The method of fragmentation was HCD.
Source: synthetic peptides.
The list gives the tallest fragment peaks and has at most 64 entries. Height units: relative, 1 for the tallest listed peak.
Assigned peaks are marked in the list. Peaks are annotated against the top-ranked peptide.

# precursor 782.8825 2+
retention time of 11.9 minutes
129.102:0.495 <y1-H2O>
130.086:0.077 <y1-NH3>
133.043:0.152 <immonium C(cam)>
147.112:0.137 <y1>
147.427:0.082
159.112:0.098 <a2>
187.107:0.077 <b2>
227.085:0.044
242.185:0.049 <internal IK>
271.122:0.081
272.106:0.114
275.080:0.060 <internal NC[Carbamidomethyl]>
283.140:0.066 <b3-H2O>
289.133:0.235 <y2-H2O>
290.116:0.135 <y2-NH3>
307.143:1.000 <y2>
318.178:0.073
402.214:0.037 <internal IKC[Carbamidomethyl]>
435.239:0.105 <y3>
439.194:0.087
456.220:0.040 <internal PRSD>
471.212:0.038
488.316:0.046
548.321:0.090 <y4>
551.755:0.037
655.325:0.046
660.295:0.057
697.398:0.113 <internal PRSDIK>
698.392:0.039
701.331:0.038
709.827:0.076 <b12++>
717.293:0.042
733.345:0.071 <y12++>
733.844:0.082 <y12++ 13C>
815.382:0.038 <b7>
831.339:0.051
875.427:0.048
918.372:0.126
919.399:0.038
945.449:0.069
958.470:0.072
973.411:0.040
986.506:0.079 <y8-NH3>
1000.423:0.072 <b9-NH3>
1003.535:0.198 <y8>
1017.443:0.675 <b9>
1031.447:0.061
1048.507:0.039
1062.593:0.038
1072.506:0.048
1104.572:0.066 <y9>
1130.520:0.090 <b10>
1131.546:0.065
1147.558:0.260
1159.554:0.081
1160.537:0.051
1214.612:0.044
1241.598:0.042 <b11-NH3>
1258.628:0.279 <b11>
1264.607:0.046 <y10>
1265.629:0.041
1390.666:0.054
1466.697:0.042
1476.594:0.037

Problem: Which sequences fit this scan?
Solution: {"VSNC[Carbamidomethyl]TPRSDIKC[Carbamidomethyl]K": "99%"}

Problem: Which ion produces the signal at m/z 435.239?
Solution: The peak at m/z 435.239 comes from y3, that is, the last 3 residues (KCK), charge 1+.

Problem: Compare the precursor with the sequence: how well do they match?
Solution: m/z (calc) = 782.8821; error = +0.4 ppm.

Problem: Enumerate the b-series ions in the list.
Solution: b2, b7, b9, b10, b11 and b12.